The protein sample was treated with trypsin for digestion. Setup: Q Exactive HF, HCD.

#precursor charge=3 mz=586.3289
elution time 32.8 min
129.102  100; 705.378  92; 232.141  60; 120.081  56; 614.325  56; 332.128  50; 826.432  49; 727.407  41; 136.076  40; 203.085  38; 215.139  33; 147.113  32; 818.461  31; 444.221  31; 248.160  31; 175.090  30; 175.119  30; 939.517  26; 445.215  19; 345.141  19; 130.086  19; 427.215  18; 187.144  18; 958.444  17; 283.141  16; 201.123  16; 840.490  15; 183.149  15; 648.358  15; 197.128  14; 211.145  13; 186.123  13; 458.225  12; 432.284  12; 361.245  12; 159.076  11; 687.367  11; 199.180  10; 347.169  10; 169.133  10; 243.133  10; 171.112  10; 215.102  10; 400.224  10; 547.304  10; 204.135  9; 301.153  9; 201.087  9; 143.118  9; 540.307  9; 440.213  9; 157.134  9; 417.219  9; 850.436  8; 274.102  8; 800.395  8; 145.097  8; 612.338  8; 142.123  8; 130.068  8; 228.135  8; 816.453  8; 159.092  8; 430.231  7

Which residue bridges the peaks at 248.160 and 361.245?
Spacing 113.085 -> leucine or isoleucine (L/I), residue mass 113.084.

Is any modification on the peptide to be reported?
Yes, the peptide carries deamidation on N2.

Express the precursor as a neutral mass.
1755.965 Da, the result of (m/z minus 1.00728) times 3.

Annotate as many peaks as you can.
129.102 y1-H2O; 130.086 y1-NH3; 147.113 y1; 215.102 b2; 248.160 y2; 274.102 internal GTD; 301.153 internal N[+0.9840]GK; 345.141 internal GTDA; 361.245 y3; 400.224 b4; 432.284 y4; 540.307 internal PLTDI; 547.304 y5; 648.358 y6; 687.367 y7-H2O; 705.378 y7; 818.461 y8; 826.432 b8; 939.517 b9

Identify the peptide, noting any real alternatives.
* VN[+0.9840]GKPLTDIIGTDALTK 0.98